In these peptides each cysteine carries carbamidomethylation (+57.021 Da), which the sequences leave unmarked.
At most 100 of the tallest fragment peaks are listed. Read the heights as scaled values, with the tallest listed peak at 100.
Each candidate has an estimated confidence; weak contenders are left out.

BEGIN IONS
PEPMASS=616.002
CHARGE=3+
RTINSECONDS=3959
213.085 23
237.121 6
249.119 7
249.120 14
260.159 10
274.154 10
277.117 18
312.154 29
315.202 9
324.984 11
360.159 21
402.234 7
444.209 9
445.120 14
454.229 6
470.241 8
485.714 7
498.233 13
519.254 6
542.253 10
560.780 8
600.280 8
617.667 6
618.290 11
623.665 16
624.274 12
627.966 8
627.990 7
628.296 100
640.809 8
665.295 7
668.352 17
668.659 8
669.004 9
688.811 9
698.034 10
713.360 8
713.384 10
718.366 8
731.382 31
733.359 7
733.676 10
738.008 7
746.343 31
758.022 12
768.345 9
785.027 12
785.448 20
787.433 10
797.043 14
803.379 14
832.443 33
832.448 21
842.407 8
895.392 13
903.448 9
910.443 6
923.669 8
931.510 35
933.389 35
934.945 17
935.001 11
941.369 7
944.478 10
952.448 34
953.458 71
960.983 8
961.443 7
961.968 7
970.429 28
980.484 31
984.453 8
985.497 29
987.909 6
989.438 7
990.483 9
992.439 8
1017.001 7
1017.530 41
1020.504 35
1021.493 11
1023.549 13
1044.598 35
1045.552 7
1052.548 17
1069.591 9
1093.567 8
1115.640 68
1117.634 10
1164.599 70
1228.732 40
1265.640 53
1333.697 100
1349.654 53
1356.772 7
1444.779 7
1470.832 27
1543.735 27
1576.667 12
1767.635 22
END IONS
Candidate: EFVGGQIALVTTLDSPAK [very high]
Modifications: none; Chemical formula: C83H136N20O27; Monoisotopic mass: 1844.9884 Da; Bonds covered: 10 of 17; Taxon: Cuniculiplasma divulgatum; Precursor neutral mass: 1844.984 Da; Stretches of unproven order: E1-F2, T11-D14, P16-K18
Assigned peaks: 315.20 = y3, 402.23 = y4, 832.44 = y8, 931.51 = y9, 1044.60 = y10, 1115.64 = y11, 1228.73 = y12, 1356.77 = y13, 1470.83 = y15, 785.45 = y16++, 277.12 = b2, 618.29 = b6, 731.38 = b7, 1444.78 = b14, 713.38 = y7-H2O, 600.28 = b6-H2O, 713.36 = b7-H2O, 249.12 = a2

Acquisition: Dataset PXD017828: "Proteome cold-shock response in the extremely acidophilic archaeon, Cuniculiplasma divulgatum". Origin (species): Cuniculiplasma divulgatum. Conditions of this sample: strain: S5 (JCM 30642T); material: cells; medium: modified DSMZ medium 88. Enzyme used for proteolysis: trypsin.